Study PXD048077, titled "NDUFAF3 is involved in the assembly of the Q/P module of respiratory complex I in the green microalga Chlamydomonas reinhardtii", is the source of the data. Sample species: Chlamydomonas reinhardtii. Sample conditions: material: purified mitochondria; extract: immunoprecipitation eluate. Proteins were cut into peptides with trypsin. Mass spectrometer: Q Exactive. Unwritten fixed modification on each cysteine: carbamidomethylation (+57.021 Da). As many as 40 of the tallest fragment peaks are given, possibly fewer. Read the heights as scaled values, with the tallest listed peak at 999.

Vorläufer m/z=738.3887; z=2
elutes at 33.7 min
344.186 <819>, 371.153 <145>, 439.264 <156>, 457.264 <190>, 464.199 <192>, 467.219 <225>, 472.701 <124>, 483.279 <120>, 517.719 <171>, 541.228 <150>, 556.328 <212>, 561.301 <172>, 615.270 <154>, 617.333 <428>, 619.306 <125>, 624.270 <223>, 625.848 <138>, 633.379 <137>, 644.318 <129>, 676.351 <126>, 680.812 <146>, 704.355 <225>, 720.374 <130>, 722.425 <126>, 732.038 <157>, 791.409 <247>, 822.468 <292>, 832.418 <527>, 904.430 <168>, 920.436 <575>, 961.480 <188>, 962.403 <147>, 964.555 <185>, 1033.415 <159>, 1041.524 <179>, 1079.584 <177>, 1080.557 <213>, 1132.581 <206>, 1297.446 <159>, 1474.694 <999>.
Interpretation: LTELVESSPELMK
Posterior probability: 0.99
Other contenders: none in contention
Molecular formula: C64H110N14O23S
Mass error: +2.7 ppm
Share of listed intensity explained: 31%
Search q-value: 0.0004
Order not shown by the fragments: L1-E3, P9-K13
Ions assigned: b(3) 344.19, b(4) 457.26, b(5) 556.33, y(5) 617.33, y(6) 704.36, y(7) 791.41, y(8) 920.44, y(10) 1132.58